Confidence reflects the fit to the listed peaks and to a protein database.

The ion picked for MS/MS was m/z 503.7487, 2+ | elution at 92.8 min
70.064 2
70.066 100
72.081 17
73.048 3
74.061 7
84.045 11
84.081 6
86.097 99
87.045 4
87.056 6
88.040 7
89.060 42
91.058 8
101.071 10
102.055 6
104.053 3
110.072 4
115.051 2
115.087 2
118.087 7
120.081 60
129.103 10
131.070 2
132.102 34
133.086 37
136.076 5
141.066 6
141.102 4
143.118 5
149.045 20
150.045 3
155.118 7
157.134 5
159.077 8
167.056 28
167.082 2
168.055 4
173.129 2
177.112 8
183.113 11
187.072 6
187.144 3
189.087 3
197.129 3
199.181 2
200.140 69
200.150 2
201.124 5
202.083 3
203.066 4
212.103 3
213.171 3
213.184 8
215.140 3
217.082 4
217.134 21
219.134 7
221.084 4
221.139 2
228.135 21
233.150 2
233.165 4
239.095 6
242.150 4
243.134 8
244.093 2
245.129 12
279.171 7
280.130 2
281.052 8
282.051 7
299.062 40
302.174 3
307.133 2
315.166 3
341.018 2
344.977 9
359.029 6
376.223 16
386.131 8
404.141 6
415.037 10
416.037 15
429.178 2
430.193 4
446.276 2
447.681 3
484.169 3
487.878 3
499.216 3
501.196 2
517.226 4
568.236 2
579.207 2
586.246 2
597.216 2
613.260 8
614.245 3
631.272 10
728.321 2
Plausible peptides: {"NISDSNPFL": "99%"}
Monoisotopic mass: 1005.4767 Da
Bonds covered: 7 of 8
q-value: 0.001
Observed mass: 1005.483 Da
Order not fixed by the main ion series: N1-I2
Labelled peaks: {"immonium P": 70.066, "immonium L/I": 86.097, "a1": 87.056, "immonium D": 88.040, "immonium F": 120.081, "y1": 132.102, "internal IS-CO": 173.129, "internal IS-H2O": 183.113, "a2": 200.140, "internal IS": 201.124, "internal SN": 202.083, "internal SD": 203.066, "internal NP": 212.103, "internal PF-CO": 217.134, "b2": 228.135, "internal PF": 245.129, "y2": 279.171, "b3": 315.166, "y3": 376.223, "internal SDSN": 404.141, "b4": 430.193, "b5-H2O": 499.216, "b5": 517.226, "b6-H2O": 613.260, "b6-NH3": 614.245, "b6": 631.272, "b7": 728.321}

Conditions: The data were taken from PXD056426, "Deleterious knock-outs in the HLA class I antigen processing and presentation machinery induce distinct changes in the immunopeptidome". Source organism: Homo sapiens. Conditions of this sample: strain: HAP1; material: cultured cells; extract: HLA class I immunopeptides (W6/32 immunoprecipitation). There was no protease digestion in this experiment. Fragment spectra were generated by HCD and measured on Q Exactive HF.